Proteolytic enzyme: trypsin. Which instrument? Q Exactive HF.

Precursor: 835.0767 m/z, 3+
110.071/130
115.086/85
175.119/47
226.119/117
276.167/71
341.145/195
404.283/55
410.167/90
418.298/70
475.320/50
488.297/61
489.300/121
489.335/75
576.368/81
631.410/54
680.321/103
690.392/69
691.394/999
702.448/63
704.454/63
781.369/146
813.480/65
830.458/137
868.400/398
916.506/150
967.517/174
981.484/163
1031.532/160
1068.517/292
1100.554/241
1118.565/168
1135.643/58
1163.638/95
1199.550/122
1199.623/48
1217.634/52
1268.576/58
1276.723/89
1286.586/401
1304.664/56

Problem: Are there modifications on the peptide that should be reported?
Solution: Yes. Present: a TMTpro tag on the N-terminus.

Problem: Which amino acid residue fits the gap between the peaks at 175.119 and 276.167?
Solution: The peaks are 101.048 apart, matching threonine (T) with residue mass 101.048.

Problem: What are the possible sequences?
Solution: (tmtpro)-LASDPQDSVSMSLSTSTSETR
ID confidence: very strong

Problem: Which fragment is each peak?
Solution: 175.119 y1; 226.119 int(PQ); 276.167 y2; 341.145 int(DPQ); 418.298 b1; 489.335 b2; 576.368 b3; 680.321 y6; 691.394 b4; 781.369 y7; 868.400 y8; 916.506 b6; 981.484 y9; 1031.532 b7; 1068.517 y10; 1100.554 b8-H2O; 1118.565 b8; 1199.550 y11; 1199.623 b9-H2O; 1217.634 b9; 1268.576 y12-H2O; 1286.586 y12; 1304.664 b10

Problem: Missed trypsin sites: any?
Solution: It has none.

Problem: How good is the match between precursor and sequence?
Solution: That is an error of +0.1 ppm, since the calculated m/z is 835.0766.